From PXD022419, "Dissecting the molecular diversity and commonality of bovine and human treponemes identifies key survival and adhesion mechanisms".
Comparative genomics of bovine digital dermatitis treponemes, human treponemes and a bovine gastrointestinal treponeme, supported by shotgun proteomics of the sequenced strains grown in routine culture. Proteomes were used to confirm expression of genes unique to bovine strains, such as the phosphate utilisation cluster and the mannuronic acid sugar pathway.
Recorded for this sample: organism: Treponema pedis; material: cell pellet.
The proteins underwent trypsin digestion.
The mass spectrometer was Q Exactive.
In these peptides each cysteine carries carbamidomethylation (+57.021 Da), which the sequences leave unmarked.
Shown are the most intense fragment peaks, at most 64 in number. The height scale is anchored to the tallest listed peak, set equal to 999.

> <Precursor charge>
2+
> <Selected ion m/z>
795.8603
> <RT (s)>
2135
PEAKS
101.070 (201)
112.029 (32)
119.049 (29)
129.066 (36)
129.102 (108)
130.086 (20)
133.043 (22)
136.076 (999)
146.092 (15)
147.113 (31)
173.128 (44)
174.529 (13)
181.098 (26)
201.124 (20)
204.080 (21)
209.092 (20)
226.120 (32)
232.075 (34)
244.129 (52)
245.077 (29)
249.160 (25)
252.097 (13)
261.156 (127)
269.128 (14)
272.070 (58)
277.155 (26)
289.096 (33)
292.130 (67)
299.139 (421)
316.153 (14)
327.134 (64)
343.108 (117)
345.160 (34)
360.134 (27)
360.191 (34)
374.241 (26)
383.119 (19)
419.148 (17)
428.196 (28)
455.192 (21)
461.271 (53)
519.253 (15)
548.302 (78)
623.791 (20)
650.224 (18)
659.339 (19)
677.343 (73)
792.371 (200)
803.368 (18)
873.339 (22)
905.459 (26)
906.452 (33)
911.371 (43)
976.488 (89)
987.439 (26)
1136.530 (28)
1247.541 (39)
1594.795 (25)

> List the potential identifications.
1. YYQCAIDESSLNK [secure, 99%]

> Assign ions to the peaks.
Imm-Q (101.070); y1-H2O (129.102); y1-NH3 (130.086); Imm-C(cam) (133.043); Imm-Y (136.076); y1 (147.113); int. SL-CO (173.128); int. SL (201.124); int. CA-CO (204.080); int. CA (232.075); y2-NH3 (244.129); int. DE (245.077); y2 (261.156); int. QC (289.096); int. YQ (292.130); a2 (299.139); b2 (327.134); int. CAI (345.160); int. QCA (360.134); y3 (374.241); b3 (455.192); y4 (461.271); y5 (548.302); y11-H2O++ (623.791); y6-H2O (659.339); y6 (677.343); y7 (792.371); y8 (905.459); y9 (976.488); y10 (1136.530); y11-NH3 (1247.541)